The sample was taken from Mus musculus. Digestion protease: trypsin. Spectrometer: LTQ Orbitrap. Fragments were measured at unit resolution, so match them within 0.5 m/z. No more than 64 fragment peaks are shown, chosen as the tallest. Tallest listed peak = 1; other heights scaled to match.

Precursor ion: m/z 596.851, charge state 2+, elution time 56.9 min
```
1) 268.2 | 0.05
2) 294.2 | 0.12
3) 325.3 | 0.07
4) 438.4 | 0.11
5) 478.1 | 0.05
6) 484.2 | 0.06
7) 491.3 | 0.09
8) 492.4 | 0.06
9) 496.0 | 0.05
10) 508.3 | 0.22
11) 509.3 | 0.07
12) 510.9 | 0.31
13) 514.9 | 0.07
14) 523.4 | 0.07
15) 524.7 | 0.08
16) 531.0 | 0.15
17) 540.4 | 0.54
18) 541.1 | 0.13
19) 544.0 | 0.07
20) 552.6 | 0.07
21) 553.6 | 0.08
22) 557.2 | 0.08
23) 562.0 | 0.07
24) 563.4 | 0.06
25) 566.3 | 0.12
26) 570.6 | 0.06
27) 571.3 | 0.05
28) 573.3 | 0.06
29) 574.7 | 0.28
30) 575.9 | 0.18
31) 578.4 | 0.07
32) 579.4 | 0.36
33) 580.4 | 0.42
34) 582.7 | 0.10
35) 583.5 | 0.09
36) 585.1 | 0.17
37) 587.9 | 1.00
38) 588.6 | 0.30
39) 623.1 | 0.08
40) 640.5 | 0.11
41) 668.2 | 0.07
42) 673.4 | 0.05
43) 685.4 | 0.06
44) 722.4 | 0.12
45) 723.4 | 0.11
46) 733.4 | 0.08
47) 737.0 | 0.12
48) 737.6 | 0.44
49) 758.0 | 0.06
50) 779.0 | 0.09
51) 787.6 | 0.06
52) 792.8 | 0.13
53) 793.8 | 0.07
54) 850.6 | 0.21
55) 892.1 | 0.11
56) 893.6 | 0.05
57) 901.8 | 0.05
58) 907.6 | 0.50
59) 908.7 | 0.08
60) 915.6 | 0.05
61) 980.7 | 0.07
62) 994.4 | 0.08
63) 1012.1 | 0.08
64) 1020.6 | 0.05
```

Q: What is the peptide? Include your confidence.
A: ATLGINDTLIR[Label:13C(6)]
Certainty: almost certain, 99%
Alternatives: none close

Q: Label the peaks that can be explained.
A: y2 (294.2), y4 (508.3), y6 (737.6), y7 (850.6), y8 (907.6), y9 (1020.6), y9++ (510.9), b7 (685.4), y4-NH3 (491.3), b3-H2O (268.2), b4-H2O (325.3), b5-H2O (438.4), prec-H2O++ (587.9), y4 iso1 (509.3), y8 iso1 (908.7)

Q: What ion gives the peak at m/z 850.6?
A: m/z 850.6: y7, the last 7 residues (INDTLIR), charge 1+.

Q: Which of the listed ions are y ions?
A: y2, y4, y6, y7, y8 and y9.